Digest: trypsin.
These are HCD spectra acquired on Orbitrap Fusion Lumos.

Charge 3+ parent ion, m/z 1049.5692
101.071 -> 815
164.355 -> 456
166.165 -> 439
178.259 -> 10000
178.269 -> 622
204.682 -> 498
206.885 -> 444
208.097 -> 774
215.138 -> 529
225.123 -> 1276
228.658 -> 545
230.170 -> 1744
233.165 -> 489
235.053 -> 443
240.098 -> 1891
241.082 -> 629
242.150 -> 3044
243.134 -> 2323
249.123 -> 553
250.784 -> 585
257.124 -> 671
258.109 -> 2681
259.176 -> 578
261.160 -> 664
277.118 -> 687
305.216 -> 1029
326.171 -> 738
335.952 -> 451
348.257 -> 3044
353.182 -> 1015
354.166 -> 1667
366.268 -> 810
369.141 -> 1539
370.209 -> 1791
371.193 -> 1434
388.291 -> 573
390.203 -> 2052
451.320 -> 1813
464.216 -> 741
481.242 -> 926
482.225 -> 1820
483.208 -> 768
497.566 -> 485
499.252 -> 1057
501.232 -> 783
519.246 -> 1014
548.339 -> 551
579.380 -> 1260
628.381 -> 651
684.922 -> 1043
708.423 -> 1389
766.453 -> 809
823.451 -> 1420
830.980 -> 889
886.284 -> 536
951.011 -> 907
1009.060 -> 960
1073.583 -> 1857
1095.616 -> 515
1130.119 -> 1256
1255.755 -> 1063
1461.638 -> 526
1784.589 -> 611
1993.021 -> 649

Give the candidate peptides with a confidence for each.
{"LQQELEFLEVQEEYIK[TMTpro]DEQK[TMTpro]": "very strong, 99%"}

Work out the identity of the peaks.
imm. Q	101.07
b2-NH3	225.12
b2	242.15
intact tag	305.22
b3-NH3	353.18
b3	370.21
QEL internal	371.19
LEF internal	390.20
y1	451.32
b4-H2O	481.24
b4-NH3	482.23
b4	499.25
ELEF internal	519.25
y2	579.38
y5 2+	628.38
y6 2+	684.92
y3	708.42
y7 2+	766.45
y4	823.45
y8 2+	830.98
y10-NH3 2+	951.01
y11 2+	1009.06
y12 2+	1073.58
y13 2+	1130.12
y5	1255.76

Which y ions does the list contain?
y1, y2, y3, y4, y5, y6, y7, y8, y11, y12 and y13.

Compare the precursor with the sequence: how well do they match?
Error +5.6 ppm vs. calculated m/z 1049.5633.

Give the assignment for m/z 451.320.
The peak at m/z 451.320 belongs to y1, i.e. the last residue (K), charge 1+.